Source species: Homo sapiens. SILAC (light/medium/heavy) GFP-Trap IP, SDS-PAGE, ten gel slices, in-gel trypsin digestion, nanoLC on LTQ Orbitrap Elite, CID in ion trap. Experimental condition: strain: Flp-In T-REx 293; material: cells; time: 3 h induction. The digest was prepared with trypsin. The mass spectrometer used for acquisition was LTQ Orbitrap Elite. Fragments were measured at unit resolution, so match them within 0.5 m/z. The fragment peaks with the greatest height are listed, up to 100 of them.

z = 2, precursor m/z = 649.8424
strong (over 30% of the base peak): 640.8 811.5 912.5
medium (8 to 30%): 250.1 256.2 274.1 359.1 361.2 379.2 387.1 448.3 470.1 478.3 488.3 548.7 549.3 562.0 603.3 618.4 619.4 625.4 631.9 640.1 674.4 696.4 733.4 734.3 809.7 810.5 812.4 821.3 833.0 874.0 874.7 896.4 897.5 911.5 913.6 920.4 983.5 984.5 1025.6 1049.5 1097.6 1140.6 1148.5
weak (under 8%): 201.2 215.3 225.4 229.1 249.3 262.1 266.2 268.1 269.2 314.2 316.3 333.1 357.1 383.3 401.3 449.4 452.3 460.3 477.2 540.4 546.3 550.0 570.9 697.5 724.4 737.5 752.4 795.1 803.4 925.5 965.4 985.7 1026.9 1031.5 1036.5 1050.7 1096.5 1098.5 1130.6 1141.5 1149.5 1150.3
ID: ASDLTDAFVEVK(+4.03)
Match confidence: 99%
Formula: C57H87[2H]4N13O21; Monoisotopic mass: 1297.6704 Da; Error: -0.1 ppm; Bonds covered: 10 of 11; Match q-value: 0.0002; Residues whose order the peaks leave open: A1-S2
Fragment ions:
* 250.1 = y2
* 274.1 = b3
* 359.1 = a4
* 361.2 = y3-H2O
* 379.2 = y3
* 387.1 = b4
* 470.1 = b5-H2O
* 478.3 = y4
* 488.3 = b5
* 570.9 = y10²⁺
* 603.3 = b6
* 625.4 = y5
* 640.8 = precursor-H2O²⁺
* 674.4 = b7
* 696.4 = y6
* 697.5 = y6+i
* 803.4 = b8-H2O
* 811.5 = y7
* 812.4 = y7+i
* 821.3 = b8
* 912.5 = y8
* 913.6 = y8+i
* 920.4 = b9
* 1025.6 = y9
* 1031.5 = b10-H2O
* 1049.5 = b10
* 1130.6 = b11-H2O
* 1140.6 = y10
* 1141.5 = y10+i
* 1148.5 = b11
* 1149.5 = b11+i